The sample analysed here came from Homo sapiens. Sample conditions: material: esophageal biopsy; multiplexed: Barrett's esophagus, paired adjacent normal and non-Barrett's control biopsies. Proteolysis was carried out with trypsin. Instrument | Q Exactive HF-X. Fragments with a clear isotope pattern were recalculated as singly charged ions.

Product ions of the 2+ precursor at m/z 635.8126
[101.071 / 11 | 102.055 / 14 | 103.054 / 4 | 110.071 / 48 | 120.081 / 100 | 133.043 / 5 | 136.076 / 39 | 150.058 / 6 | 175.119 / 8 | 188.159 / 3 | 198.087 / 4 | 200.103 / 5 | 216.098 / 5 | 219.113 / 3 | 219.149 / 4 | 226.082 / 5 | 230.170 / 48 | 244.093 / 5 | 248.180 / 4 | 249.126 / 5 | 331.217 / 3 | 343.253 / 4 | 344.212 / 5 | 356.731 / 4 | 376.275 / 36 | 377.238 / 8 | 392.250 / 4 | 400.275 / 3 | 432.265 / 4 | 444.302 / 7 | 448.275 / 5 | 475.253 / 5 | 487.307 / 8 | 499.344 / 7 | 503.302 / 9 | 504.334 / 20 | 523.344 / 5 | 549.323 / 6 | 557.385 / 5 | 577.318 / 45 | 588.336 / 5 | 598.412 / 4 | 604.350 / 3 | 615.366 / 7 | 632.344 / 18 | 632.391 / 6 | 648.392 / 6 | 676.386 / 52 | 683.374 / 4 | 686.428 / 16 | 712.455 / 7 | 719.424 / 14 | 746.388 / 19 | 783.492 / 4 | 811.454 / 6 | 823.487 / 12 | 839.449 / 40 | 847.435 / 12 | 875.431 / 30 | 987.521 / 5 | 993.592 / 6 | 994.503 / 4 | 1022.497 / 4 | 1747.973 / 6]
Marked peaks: 150.058: y1 +M | 249.126: y2 +V | 331.217: b1 +[TMT6plex]-T | 432.265: b2 +T | 503.302: b3 +A | 632.344: b4 +E | 746.388: b5 +N | 875.431: b6 +E | 1022.497: b7 +F | 604.350: a4 | 847.435: a6 | 994.503: a7 | 102.055: immonium E | 120.081: immonium F | 230.170: whole tag
First choice: [TMT6plex]-TTAENEFVM
Posterior probability: 0.99
Calculated monoisotopic mass: 1269.6114 Da
Explained intensity: 34%
Bonds covered: 8 of 8
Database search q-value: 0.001
Source protein: Keratin, type II cytoskeletal 5 (KRT5, P13647)
Position in protein: 266-274
Organism: Homo sapiens
Observed mass: 1269.611 Da
Peptide ends: one end was not made by the enzyme
Order not shown by the fragments: none